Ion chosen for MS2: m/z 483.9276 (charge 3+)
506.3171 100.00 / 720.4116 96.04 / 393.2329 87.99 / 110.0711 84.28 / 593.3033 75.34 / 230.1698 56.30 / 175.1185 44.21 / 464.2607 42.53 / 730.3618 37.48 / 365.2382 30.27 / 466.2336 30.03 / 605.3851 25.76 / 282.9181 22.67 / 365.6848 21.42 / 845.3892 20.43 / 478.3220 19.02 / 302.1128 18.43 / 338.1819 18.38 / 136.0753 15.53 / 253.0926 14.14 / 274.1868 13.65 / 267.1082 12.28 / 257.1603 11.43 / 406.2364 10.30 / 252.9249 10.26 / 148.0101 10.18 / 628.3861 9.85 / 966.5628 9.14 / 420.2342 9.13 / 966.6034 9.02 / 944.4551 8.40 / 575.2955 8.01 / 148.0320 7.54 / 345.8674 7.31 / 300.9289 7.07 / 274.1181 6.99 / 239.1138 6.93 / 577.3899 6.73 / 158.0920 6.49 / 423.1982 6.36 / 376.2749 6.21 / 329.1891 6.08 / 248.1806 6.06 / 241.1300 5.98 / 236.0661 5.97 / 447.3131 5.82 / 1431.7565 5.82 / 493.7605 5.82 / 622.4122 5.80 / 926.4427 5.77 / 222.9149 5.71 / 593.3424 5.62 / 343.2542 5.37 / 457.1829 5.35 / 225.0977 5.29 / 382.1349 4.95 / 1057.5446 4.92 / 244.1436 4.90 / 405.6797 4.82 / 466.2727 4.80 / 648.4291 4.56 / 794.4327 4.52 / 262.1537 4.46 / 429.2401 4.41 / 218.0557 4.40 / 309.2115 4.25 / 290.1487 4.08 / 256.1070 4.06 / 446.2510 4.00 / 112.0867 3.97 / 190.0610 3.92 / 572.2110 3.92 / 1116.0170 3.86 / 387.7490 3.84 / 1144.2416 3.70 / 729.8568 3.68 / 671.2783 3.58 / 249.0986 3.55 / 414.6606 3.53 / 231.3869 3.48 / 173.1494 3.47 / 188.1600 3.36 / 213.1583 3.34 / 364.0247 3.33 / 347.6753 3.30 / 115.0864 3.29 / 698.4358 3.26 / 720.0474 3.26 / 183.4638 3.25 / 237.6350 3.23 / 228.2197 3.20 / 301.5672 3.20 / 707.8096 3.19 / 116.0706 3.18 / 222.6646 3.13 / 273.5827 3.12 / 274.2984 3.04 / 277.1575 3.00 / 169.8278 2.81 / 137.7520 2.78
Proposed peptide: (tmt)-YLVDHEW(kyn)VR, probability 90%
Formula: C64[13C]4H101N16[15N]O18 | Calculated monoisotopic mass: 1448.7615 Da | Error: -0.4 ppm | Explained intensity: 72% | Backbone bonds with an ion: 8 of 8 | Stretches of unproven order: none
Identified fragments: 110.0711 is immonium H | 112.0867 is immonium R-NH3 | 136.0753 is immonium Y | 158.0920 is y1-NH3 | 175.1185 is y1 | 213.1583 is int. LV | 225.0977 is int. DH-CO | 230.1698 is tag ion | 239.1138 is int. HE-CO | 249.0986 is int. HE-H2O | 253.0926 is int. DH | 257.1603 is y2-NH3 | 262.1537 is int. W(kyn)V-CO | 267.1082 is int. HE | 274.1868 is y2 | 290.1487 is int. W(kyn)V | 365.2382 is a1 | 365.6848 is y5^2 | 382.1349 is int. DHE | 393.2329 is b1 | 420.2342 is b5-H2O^2 | 423.1982 is y6^2 | 429.2401 is b5^2 | 446.2510 is y3-H2O | 457.1829 is int. HEW(kyn) | 464.2607 is y3 | 478.3220 is a2 | 493.7605 is b6^2 | 506.3171 is b2 | 572.2110 is int. DHEW(kyn) | 575.2955 is y4-H2O | 577.3899 is a3 | 593.3033 is y4 | 605.3851 is b3 | 720.4116 is b4 | 730.3618 is y5 | 845.3892 is y6 | 926.4427 is y7-H2O | 944.4551 is y7 | 1057.5446 is y8

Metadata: Proteins were subjected to digestion with trypsin. The experiment used Orbitrap Fusion Lumos as its mass spectrometer.